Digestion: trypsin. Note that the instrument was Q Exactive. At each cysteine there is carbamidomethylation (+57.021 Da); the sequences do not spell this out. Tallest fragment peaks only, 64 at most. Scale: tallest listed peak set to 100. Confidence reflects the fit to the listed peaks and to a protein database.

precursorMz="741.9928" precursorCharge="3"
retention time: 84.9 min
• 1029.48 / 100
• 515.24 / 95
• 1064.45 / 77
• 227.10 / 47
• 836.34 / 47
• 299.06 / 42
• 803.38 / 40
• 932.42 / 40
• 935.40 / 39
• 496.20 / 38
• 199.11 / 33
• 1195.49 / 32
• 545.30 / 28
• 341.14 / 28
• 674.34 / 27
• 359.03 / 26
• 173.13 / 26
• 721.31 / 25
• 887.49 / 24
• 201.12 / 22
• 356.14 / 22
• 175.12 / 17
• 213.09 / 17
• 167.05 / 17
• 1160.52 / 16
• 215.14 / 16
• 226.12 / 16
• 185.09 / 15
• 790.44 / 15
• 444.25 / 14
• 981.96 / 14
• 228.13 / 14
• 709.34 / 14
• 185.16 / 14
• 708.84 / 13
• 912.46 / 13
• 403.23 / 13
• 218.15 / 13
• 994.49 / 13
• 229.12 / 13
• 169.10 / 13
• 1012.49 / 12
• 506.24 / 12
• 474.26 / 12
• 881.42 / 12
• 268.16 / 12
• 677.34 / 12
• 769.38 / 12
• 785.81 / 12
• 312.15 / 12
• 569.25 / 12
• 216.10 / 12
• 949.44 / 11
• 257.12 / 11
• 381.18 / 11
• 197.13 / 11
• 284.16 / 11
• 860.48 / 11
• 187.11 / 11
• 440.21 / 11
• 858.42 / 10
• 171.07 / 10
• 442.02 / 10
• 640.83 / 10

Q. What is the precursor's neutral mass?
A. Computed: 2222.957 Da. Method: (m/z − 1.00728) × 3.

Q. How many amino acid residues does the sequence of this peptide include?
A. Peptide length = 21 residues.

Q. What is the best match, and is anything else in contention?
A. DPGPEPQDVEMPEEEAANAAK - almost certain, 98%

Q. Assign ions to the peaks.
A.
- y10, 1029.48
- y10^2, 515.24
- b10, 1064.45
- PE internal, 227.10
- b8, 836.34
- y8, 803.38
- y9, 932.42
- b9, 935.40
- b5, 496.20
- PE-CO internal, 199.11
- b11, 1195.49
- y6, 545.30
- PQD internal, 341.14
- y7, 674.34
- b7, 721.31
- y2-NH3, 201.12
- PEE internal, 356.14
- b2, 213.09
- y11, 1160.52
- PQ internal, 226.12
- a2, 185.09
- y4, 403.23
- y2, 218.15
- VE internal, 229.12
- y10-H2O^2, 506.24
- y5, 474.26
- PQDVE internal, 569.25
- AAN internal, 257.12
- PGPE internal, 381.18
- PQDV internal, 440.21

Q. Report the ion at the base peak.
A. m/z 1029.48, ion y10, the last 10 residues (PEEEAANAAK), charge 1+.